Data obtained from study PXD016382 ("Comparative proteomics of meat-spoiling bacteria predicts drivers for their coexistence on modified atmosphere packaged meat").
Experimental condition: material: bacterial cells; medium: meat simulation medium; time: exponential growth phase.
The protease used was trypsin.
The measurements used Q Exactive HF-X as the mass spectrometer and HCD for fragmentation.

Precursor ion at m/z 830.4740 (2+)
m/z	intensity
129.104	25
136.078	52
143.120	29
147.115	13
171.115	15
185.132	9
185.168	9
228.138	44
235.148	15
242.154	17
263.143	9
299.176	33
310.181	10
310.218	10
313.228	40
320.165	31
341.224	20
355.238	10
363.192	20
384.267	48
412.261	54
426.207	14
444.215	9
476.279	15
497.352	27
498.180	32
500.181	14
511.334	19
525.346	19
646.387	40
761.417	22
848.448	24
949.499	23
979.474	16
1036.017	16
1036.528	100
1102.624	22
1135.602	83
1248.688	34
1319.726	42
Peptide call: GLGIAIVSTSEGVITDK, firm
Calculated mass: 1658.9091 Da
Intensity explained: 68%
Cleavages seen: 12 of 16
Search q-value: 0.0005
Neutral mass: 1658.933 Da
Cleavage: one end was not made by the enzyme
Peak labels:
- y10, 1036.528
- y11, 1135.602
- b5, 412.261
- a5, 384.267
- b3, 228.138
- y13, 1319.726
- a4, 313.228
- y12, 1248.688
- a2, 143.120
- a6, 497.352
- y1-H2O, 129.104
- y8, 848.448
- y9, 949.499
- y7, 761.417
- y3, 363.192
- b4, 341.224
- b6, 525.346
- int(GIA), 242.154
- b2, 171.115
- y4, 476.279
- y1, 147.115
- int(LGIA), 355.238
- int(IA), 185.132